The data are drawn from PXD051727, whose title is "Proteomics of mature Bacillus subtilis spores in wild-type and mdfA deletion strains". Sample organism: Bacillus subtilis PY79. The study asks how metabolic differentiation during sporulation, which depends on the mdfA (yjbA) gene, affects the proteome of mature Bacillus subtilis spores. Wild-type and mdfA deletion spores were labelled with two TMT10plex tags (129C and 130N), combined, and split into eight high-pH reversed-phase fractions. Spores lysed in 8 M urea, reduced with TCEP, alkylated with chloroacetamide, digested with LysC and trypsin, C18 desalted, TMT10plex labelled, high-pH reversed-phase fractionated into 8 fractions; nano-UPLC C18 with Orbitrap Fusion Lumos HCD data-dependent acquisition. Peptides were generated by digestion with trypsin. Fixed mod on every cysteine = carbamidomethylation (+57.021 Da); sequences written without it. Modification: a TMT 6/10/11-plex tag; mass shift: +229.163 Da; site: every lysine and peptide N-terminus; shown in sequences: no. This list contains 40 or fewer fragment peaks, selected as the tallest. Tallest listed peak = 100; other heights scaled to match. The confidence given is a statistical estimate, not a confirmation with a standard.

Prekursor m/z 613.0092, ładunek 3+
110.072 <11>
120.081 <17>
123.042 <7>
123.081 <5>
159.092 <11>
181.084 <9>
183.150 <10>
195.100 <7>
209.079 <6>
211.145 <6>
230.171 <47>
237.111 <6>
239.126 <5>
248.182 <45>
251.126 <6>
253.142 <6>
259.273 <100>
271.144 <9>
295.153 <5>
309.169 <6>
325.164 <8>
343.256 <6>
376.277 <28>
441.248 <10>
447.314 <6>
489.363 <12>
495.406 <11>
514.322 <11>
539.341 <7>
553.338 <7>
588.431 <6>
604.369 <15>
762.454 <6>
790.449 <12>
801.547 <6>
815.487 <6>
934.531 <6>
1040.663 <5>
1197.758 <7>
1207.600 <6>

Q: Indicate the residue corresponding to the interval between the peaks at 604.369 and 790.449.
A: The step is 186.080; tryptophan (W) has residue mass 186.079 and matches it.

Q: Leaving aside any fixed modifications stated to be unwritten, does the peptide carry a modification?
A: Yes, record oxidation on M8.

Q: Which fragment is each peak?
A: 230.171 (whole tag), 376.277 (y1), 120.081 (imm(F)), 604.369 (b3), 790.449 (b4), 159.092 (imm(W)), 539.341 (y2), 762.454 (a4), 343.256 (b1)

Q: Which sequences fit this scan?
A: IFNWLFTM[Oxidation]YK
Assignment confidence: 99%
Lower-ranked matches: -